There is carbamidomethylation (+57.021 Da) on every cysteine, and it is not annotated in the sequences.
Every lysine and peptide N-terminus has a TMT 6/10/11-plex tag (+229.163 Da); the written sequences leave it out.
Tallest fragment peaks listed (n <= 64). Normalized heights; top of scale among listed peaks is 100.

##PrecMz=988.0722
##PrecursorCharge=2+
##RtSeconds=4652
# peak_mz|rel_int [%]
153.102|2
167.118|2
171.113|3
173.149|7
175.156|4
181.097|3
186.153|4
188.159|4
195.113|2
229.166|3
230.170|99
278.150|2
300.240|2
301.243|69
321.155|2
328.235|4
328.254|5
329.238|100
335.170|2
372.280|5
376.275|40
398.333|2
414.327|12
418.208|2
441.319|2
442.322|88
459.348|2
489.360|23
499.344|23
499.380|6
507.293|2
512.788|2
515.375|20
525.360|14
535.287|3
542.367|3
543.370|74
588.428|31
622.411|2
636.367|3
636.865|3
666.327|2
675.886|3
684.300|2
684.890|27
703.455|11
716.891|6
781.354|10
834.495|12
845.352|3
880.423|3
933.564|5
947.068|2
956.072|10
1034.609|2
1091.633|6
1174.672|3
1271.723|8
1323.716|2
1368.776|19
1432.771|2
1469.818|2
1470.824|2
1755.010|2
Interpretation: VLTPPM(+15.99)GTVMDVLK
Conf.: 0.99
Modified residues: oxidation on M6
Chemical formula: C83[13C]8H157N17[15N]2O24S2
Calculated mass: 1974.1299 Da
Intensity explained: 84%
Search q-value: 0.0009
Protein match: Transforming growth factor-beta-induced protein ig-h3 (TGFBI, Q15582)
Measured neutral mass: 1974.130 Da
Annotated peaks: 167.118 PP-CO internal | 195.113 PP internal | 230.170 tag ion | 301.243 a(1) | 329.238 b(1) | 376.275 y(1) | 414.327 a(2) | 442.322 b(2) | 489.360 y(2) | 515.375 a(3) | 525.360 b(3)-H2O | 543.370 b(3) | 588.428 y(3) | 622.411 b(4)-H2O | 684.890 y(11)-CH4SO++ | 703.455 y(4) | 716.891 y(11)++ | 834.495 y(5) | 933.564 y(6) | 956.072 precursor-CH4SO++ | 1034.609 y(7) | 1091.633 y(8) | 1174.672 y(9)-CH4SO | 1271.723 y(10)-CH4SO | 1323.716 b(11)-CH4SO | 1368.776 y(11)-CH4SO | 1432.771 y(11) | 1469.818 y(12)-CH4SO | 1470.824 y(12)-CH4SO isotope

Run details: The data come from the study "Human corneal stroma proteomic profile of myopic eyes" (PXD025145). The material is from Homo sapiens. Conditions of this sample: run type: fraction series; material: corneal stroma tissue (surgical lenticule); clinical group: myopia; tmt channels: low myopia (3 pools) and high myopia (3 pools); fraction: fraction 14. Digestion enzyme: trypsin. The measurements used Q Exactive as the mass spectrometer and HCD for fragmentation.